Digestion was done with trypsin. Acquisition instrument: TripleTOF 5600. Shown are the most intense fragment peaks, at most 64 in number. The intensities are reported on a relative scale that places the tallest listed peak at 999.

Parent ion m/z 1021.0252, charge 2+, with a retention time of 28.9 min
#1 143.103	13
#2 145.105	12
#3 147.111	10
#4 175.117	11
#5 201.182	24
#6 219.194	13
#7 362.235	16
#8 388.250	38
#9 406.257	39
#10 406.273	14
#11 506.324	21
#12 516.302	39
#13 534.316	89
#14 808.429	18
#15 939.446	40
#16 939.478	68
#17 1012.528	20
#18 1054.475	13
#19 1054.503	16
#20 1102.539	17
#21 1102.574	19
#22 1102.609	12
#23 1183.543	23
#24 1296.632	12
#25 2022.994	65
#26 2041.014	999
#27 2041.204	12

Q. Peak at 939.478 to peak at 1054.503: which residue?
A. A residue mass of 115.027, that of aspartate (D), matches the observed gap of 115.025.

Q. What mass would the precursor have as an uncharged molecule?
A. Mass (neutral) 2040.036 Da, computed as (m/z − 1.00728) × 2.

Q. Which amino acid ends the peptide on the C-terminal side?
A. Arginine (R).

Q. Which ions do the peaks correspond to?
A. y1 175.117; b1 406.257; a2 506.324; b2-H2O 516.302; b2 534.316; y8 808.429; y9 939.478; y10 1054.503; b7 1102.574; y11 1183.543; y12 1296.632

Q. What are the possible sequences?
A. (itraq8)-TQPNIEDMGALYSAAR, probability 0.99

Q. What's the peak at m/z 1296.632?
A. For m/z 1296.632, the assignment is y12: the last 12 residues (IEDMGALYSAAR), charge 1+.

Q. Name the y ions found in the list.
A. y1, y8, y9, y10, y11 and y12.

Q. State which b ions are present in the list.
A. b1, b2 and b7.